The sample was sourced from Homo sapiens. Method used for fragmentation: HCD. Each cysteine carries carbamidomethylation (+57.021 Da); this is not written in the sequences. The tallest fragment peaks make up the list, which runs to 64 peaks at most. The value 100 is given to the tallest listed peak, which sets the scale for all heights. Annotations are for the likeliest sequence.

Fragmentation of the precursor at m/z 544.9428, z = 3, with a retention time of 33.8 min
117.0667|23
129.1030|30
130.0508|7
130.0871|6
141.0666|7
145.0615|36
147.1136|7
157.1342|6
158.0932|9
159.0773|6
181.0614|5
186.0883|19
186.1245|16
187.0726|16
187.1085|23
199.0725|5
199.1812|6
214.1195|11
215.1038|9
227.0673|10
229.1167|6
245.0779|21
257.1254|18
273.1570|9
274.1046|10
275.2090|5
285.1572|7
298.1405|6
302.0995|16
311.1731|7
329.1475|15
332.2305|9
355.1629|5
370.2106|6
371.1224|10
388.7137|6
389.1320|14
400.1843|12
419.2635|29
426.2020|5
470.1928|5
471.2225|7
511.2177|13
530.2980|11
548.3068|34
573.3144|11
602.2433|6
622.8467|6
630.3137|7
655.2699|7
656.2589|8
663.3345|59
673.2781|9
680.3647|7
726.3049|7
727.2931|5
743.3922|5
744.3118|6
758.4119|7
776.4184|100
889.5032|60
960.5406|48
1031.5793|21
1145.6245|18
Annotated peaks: 147.1136 [y1 +K], 275.2090 [y2 +K], 332.2305 [y3 +G], 419.2635 [y4 +S], 548.3068 [y5 +E], 663.3345 [y6 +D], 776.4184 [y7 +L], 388.7137 [y7++], 889.5032 [y8 +I], 960.5406 [y9 +A], 1031.5793 [y10 +A], 1145.6245 [y11 +N], 573.3144 [y11++], 622.8467 [y12++ +V], 680.3647 [y13++ +D], 145.0615 [b2 +SG], 274.1046 [b3 +E], 389.1320 [b4 +D], 602.2433 [b6 +VN], 673.2781 [b7 +A], 129.1030 [y1-H2O], 130.0871 [y1-NH3], 530.2980 [y5-H2O], 758.4119 [y7-H2O], 371.1224 [b4-H2O], 470.1928 [b5-H2O], 655.2699 [b7-H2O], 656.2589 [b7-NH3], 726.3049 [b8-H2O], 727.2931 [b8-NH3], 117.0667 [a2], 158.0932 [internal NA-CO], 159.0773 [internal GE-CO], 186.0883 [internal NA], 186.1245 [internal GK], 187.0726 [internal GE], 187.1085 [internal DV-CO], 214.1195 [internal VN], 215.1038 [internal DV], 227.0673 [internal ED-H2O], 245.0779 [internal ED], 257.1254 [internal NAA], 273.1570 [internal SGK], 285.1572 [internal VNA], 302.0995 [internal GED], 329.1475 [internal DVN], 370.2106 [internal NAAI], 400.1843 [internal DVNA]
Proposed sequence: SGEDVNAAILDESGKK (confidence 99%)
Modifications: none
Calculated monoisotopic mass: 1631.8002 Da
Mass error: +3.9 ppm
Cleavages seen: 14 of 15
Protein: Protein disulfide-isomerase A4 (PDIA4, P13667)
Location: 470-485
Species: Homo sapiens
Measured neutral mass: 1631.807 Da
Residues whose order the peaks leave open: S1-G2